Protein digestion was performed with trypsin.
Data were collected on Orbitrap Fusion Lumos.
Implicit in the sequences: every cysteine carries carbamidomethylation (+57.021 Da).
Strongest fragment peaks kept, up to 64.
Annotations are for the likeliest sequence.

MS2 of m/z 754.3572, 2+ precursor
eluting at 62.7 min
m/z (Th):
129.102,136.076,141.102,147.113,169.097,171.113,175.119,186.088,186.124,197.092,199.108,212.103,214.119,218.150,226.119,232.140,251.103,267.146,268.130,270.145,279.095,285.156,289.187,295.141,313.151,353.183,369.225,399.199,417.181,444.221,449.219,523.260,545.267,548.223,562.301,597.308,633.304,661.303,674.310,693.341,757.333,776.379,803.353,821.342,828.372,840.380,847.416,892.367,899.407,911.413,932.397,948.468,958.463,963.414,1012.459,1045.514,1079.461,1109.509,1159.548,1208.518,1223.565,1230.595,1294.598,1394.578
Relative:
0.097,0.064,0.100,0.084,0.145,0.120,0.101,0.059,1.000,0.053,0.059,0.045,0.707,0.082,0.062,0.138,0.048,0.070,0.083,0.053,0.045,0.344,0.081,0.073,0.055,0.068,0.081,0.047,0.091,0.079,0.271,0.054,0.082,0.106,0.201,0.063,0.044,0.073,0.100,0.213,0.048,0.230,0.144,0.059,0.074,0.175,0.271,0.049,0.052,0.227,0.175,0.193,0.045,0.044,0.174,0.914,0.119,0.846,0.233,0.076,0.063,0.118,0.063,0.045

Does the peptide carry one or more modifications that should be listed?
Yes, oxidation on M8.

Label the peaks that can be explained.
y1-H2O 129.102, y1 147.113, internal VA 171.113, internal AN 186.088, a2 186.124, b2-NH3 197.092, internal PT 199.108, internal NP 212.103, b2 214.119, y2 218.150, b3-H2O 267.146, b3-NH3 268.130, internal PTA 270.145, b3 285.156, y3 289.187, internal NPT-H2O 295.141, internal NPT 313.151, b4 399.199, internal PTAM[Oxidation] 417.181, y4 449.219, internal PTAM[Oxidation]M 548.223, y5 562.301, b6 597.308, internal PTAM[Oxidation]ML 661.303, y6 693.341, y7-CH4SO 776.379, y7 840.380, y8-CH4SO 847.416, y8 911.413, y9-CH4SO 948.468, y9 1012.459, y10-CH4SO 1045.514, y10 1109.509, y11 1223.565, y12-CH4SO 1230.595, y12 1294.598

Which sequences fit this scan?
#1 NVANPTAM[Oxidation]MLCAAK (95%)